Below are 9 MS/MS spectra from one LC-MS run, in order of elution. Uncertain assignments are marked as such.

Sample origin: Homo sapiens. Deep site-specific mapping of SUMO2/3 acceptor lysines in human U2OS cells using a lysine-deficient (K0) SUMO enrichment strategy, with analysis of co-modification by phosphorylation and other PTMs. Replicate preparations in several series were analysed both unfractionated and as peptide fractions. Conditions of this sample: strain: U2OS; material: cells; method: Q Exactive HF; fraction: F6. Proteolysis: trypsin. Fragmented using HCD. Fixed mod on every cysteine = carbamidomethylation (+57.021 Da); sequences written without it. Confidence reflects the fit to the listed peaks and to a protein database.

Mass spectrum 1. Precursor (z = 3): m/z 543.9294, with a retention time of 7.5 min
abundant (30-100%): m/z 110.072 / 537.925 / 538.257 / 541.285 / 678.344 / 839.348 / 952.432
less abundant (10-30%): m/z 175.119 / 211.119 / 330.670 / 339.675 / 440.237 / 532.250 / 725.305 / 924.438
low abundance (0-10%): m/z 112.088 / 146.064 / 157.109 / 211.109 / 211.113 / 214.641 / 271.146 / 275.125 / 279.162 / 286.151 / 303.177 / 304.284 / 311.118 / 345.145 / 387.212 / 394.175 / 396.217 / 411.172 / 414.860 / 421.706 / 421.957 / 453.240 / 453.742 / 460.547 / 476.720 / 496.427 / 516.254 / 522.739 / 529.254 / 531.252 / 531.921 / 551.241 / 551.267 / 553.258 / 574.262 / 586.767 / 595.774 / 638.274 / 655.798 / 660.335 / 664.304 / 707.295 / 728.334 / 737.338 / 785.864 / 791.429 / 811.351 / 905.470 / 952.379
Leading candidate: RFSCSSNLHTHQR (99%)
Modified residues: only the fixed ones; Calculated mass: 1628.7590 Da; Matched intensity: 85%; Measured neutral mass: 1628.766 Da
Fragment annotation: precursor-NH3+++ (538.26), immonium H (110.07), precursor-H2O+++ (537.93), y4 (541.29), y5 (678.34), b7 (839.35), b8 (952.43), y3 (440.24), a8 (924.44), y1 (175.12), y5++ (339.68), y5-H2O++ (330.67), b6 (725.31), y2 (303.18), y12++ (737.34), b5 (638.27), b12++ (728.33), b10++ (595.77), y6 (791.43), y5-H2O (660.34), b8++ (476.72), b7-H2O++ (411.17), immonium R-NH3 (112.09), y6++ (396.22), b4 (551.24), b11++ (664.30), y6-H2O++ (387.21), y1-H2O (157.11), a7 (811.35), b6-H2O (707.30), y7 (905.47), y2-NH3 (286.15), y4++ (271.15), y7++ iso1 (453.74), y7++ (453.24), b10-H2O++ (586.77)

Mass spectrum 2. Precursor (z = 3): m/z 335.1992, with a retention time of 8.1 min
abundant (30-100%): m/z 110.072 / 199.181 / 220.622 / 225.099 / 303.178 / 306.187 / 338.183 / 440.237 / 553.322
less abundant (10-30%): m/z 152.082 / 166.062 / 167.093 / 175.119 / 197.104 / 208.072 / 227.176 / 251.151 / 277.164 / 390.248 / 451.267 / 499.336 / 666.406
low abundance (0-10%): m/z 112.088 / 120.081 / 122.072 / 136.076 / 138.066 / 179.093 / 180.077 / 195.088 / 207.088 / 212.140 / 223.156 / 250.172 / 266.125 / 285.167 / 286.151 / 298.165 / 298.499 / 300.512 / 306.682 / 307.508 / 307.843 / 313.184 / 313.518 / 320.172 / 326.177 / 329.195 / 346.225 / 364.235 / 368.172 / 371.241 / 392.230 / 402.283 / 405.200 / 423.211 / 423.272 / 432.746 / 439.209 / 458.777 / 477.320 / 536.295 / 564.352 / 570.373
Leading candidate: SHLIIHQR (65%); SHLLIHQR (30%); SHLILHQR (5%)
Measured neutral mass: 1002.576 Da
Fragment annotation for the leading candidate: y7+++ (306.19), immonium H (110.07), y3 (440.24), b2 (225.10), y4 (553.32), y2 (303.18), int. LI-CO (199.18), b3 (338.18), y3++ (220.62), b4 (451.27), y6++ (390.25), y1 (175.12), y4++ (277.16), int. LI (227.18), a2 (197.10), y5 (666.41), int. HL (251.15), int. HLI (364.24), y2-NH3 (286.15), int. HL-CO (223.16), b5 (564.35), int. HLII (477.32), b2-H2O (207.09), precursor-H2O+++ (329.20), y7++ (458.78), y3-NH3 (423.21), a4 (423.27), y2-H2O (285.17), immonium R-NH3 (112.09), y4-NH3 (536.30), b3-H2O (320.17), int. HQ (266.13)

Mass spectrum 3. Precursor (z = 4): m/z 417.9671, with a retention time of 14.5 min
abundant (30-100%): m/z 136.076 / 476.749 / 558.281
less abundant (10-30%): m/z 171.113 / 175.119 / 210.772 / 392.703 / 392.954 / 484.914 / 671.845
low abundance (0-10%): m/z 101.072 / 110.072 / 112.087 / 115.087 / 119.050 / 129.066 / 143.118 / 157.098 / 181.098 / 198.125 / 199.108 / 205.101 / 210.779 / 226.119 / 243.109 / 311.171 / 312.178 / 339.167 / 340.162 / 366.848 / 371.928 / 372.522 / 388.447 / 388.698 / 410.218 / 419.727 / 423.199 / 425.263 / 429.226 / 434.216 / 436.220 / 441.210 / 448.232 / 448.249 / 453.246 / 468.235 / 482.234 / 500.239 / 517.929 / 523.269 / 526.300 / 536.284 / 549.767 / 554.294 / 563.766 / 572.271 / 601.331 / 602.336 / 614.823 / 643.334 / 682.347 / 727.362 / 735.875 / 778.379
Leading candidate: TPQGGLYNRPCLHR (99%)
Modified residues: only the fixed ones; Calculated mass: 1667.8314 Da; Matched intensity: 83%; Measured neutral mass: 1667.839 Da
Fragment annotation: y8++ (558.28), y7++ (476.75), immonium Y (136.08), y13++++ (392.70), y13++++ iso1 (392.95), y11++ (671.85), y1 (175.12), a2 (171.11), b5 (441.21), immonium H (110.07), int. PQ (226.12), y5 (682.35), y13+++ (523.27), int. PQGG (340.16), y2 (312.18), y12++ (735.88), y8+++ (372.52), y6++ (419.73), y9++ (614.82), int. PQGGL (453.25), y10++ (643.33), y8-NH3++ (549.77), b5-H2O (423.20), immonium Q (101.07), y12-NH3++ (727.36), b6 (554.29), y7-NH3++ (468.24), b2 (199.11), y9+++ (410.22), b6-H2O (536.28), a6 (526.30), int. YNR (434.22), y3 (425.26), y11+++ (448.23), int. PQ-CO (198.13), immonium R-NH3 (112.09), b2-H2O (181.10), int. QGG (243.11), y10+++ (429.23)

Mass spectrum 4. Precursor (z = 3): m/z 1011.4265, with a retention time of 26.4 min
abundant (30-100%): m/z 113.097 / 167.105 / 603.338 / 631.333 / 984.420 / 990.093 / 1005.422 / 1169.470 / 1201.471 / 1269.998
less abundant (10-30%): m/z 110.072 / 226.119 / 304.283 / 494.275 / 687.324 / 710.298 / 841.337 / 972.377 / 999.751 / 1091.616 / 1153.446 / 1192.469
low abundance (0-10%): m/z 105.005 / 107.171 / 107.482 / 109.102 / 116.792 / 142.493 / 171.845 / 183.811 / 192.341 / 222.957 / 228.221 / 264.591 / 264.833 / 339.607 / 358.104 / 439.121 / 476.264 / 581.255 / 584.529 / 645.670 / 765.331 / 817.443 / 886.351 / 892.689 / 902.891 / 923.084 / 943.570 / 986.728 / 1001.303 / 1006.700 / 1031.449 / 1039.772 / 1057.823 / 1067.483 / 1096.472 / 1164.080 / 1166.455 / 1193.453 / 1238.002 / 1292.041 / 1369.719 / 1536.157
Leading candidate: AALTHHPAAMSNGNMNTM[+15.9949]GHMMEMMGSR (65%); AALTHHPAAMSNGNM[+15.9949]NTMGHMMEMMGSR (20%)
Measured neutral mass: 3031.258 Da
Fragment annotation for the leading candidate: precursor-CH4SO+++ (990.09), y22++ (1201.47), b6 (631.33), y22-CH4SO++ (1169.47), y23++ (1270.00), a6 (603.34), precursor-H2O+++ (1005.42), immonium H (110.07), y7 (841.34), b14++ (687.32), y8 (972.38), b5 (494.28), y6 (710.30), y22-H2O++ (1192.47), y10 (1166.46), y23-CH4SO++ (1238.00), b5-H2O (476.26), y5 (581.26), b21++ (1096.47), b24++ (1292.04)

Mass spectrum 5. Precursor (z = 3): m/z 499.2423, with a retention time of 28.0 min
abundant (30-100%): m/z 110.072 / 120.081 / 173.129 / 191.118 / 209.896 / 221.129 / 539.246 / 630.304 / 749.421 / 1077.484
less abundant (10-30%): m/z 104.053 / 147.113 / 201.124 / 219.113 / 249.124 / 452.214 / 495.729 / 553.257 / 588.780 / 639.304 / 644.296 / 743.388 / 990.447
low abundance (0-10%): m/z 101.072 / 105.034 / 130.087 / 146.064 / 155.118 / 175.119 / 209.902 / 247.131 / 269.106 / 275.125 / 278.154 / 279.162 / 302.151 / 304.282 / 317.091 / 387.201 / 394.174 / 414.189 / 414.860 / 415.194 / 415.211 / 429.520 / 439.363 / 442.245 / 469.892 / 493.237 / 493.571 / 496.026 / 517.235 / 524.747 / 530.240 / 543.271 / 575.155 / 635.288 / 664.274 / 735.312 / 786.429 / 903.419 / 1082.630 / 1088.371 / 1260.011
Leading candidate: AFTVSSCLSQHMK (99%)
Modified residues: only the fixed ones; Calculated mass: 1494.6959 Da; Matched intensity: 72%; Measured neutral mass: 1494.705 Da
Fragment annotation: immonium F (120.08), a2 (191.12), int. TV-CO (173.13), immonium H (110.07), y5 (630.30), int. FT-CO (221.13), y9 (1077.48), y9++ (539.25), y11++ (639.30), b2 (219.11), y6 (743.39), int. TV (201.12), y10++ (588.78), y8++ (495.73), y1 (147.11), immonium M (104.05), y7++ (452.21), y8 (990.45), int. FT (249.12), y2 (278.15), y7 (903.42), y3 (415.21), b3-H2O (302.15), immonium Q (101.07), precursor-H2O+++ iso1 (493.57), b7-H2O (735.31), y9-H2O++ (530.24), precursor-H2O+++ (493.24), y4 (543.27), y1-NH3 (130.09), int. HM (269.11)

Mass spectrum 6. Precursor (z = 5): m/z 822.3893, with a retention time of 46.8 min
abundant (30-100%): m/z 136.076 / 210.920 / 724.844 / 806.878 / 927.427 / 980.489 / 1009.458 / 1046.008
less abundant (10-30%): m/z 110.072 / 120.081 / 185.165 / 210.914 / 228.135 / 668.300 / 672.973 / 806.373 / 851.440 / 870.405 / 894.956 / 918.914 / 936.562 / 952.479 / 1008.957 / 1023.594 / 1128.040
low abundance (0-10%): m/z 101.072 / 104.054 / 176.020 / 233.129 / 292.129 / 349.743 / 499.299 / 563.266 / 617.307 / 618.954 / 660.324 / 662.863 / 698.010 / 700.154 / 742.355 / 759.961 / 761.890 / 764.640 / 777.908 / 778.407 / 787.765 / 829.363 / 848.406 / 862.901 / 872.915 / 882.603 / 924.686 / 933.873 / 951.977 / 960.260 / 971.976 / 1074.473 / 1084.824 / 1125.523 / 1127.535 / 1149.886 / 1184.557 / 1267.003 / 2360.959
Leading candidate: EPRDDRGSYTASIYQNYMGNSFSGYSHSPPLLQVNR with an M+1 precursor (90%)
Modified residues: none; Calculated mass: 4105.8977 Da; Matched intensity: 73%; Measured neutral mass: 4106.910 Da (M+1 peak)
Fragment annotation: immonium Y (136.08), y18++ (980.49), b13++ (724.84), b16++ (927.43), y19++ (1046.01), b17++ iso1 (1009.46), b14++ iso1 (806.88), y8 (936.56), b14++ (806.37), b17++ (1008.96), y16++ (894.96), y20++ iso1 (1128.04), b16-NH3++ (918.91), b15++ (870.41), b17+++ (672.97), y15++ (851.44), int. QV (228.14), b12++ (668.30), y9 (1023.59), immonium F (120.08), y17++ iso1 (952.48), immonium H (110.07), y14++ iso1 (778.41), y20++ (1127.54), y14++ (777.91), int. YQ (292.13), y18-NH3++ (971.98), immonium Q (101.07), b18++ (1074.47), immonium M (104.05), y21++ (1184.56), y17++ (951.98)

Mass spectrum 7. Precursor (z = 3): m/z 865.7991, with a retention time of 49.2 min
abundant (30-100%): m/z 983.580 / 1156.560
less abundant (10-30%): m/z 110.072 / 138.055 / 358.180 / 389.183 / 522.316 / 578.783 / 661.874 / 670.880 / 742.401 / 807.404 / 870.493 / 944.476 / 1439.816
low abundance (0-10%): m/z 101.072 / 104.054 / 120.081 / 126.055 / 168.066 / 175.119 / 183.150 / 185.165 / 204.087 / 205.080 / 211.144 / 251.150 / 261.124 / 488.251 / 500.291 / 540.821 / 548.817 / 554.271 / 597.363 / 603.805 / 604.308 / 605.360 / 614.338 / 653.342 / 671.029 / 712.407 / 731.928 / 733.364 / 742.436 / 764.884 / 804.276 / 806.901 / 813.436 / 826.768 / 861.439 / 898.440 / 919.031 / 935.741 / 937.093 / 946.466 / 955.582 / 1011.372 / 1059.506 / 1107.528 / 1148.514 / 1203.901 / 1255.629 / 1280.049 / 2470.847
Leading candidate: LHHLQLGALPLM[+15.9949]VPDMAGYPHIR (99%)
Modified residues: oxidation on M12; Calculated mass: 2594.3614 Da; Matched intensity: 68%; Measured neutral mass: 2594.375 Da
Fragment annotation: y10 (1156.56), b9 (983.58), b12++ (670.88), y10++ (578.78), b8 (870.49), b13 (1439.82), immonium H (110.07), y6 (742.40), int. PLM[+15.9949] (358.18), y4 (522.32), b12-H2O++ (661.87), int. AGYP (389.18), y8 (944.48), immonium Q (101.07), b11++ (597.36), int. LP-CO (183.15), int. LP (211.14), y7 (813.44), y9 (1059.51), y14++ (806.90), immonium M (104.05), a9 (955.58), y1 (175.12), b6 (742.44), b10++ (540.82), y11 (1255.63), b2 (251.15), int. YP (261.12)

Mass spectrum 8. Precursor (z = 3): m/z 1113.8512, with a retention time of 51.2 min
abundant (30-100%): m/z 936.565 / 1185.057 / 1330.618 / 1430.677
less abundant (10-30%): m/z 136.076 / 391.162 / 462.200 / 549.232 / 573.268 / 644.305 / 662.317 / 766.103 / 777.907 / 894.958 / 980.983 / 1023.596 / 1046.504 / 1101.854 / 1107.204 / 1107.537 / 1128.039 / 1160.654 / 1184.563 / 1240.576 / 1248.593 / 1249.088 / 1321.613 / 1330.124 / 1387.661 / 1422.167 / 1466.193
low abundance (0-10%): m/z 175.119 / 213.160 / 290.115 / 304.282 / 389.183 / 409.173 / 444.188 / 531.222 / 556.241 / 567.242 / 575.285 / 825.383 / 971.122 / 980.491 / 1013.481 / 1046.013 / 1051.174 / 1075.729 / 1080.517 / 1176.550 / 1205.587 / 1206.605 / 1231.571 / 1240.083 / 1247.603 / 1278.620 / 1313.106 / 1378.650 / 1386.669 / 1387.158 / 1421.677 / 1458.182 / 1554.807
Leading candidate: GSYTASIYQNYMGN[+0.9840]SFSGYSHSPPLLQVNR (90%)
Modified residues: deamidation on N14; Calculated mass: 3338.5302 Da; Matched intensity: 70%; Measured neutral mass: 3338.532 Da
Fragment annotation: y23++ (1330.62), y8 (936.57), y25++ (1430.68), y21++ (1185.06), immonium Y (136.08), y19++ (1046.50), y22++ (1249.09), y18++ (980.98), y26++ (1466.19), y24++ iso1 (1387.66), y22-NH3++ (1240.58), y20++ (1128.04), y9 (1023.60), b6-H2O (549.23), y16++ (894.96), y23-H2O++ (1321.61), b4-H2O (391.16), b7-H2O (662.32), y10 (1160.65), b5-H2O (462.20), y14++ (777.91), y25-NH3++ (1422.17), y24++ (1387.16), b6 (567.24), y21-NH3++ (1176.55), b4 (409.17), y22-H2O++ (1240.08), b3-H2O (290.12), y25-H2O++ (1421.68), y1 (175.12), y24-NH3++ (1378.65), y14 (1554.81), b8-H2O (825.38)

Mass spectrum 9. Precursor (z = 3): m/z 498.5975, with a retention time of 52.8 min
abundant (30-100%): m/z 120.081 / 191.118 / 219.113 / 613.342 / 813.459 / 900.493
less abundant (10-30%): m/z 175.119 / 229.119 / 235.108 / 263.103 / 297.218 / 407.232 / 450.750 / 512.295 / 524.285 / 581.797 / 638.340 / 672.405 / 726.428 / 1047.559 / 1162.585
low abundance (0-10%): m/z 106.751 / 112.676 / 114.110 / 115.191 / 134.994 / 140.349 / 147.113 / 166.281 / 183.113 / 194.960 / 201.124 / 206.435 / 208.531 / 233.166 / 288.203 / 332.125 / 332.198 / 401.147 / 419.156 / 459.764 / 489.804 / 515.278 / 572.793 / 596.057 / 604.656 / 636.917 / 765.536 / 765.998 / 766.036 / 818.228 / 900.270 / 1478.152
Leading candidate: AFIDFSSLTSHLR (99%)
Modified residues: none; Calculated mass: 1492.7674 Da; Matched intensity: 83%; Measured neutral mass: 1492.771 Da
Fragment annotation: immonium F (120.08), a2 (191.12), y5 (613.34), y8 (900.49), y7 (813.46), b2 (219.11), y10++ (581.80), y11++ (638.34), y6 (726.43), int. FS (235.11), y8++ (450.75), y4 (512.30), y1 (175.12), y9++ (524.29), int. ID (229.12), y9 (1047.56), int. DF (263.10), y7++ (407.23), y10 (1162.59), y10-H2O++ (572.79), y2 (288.20), int. SL-H2O (183.11), int. SL (201.12), y9-H2O++ (515.28), b3 (332.20)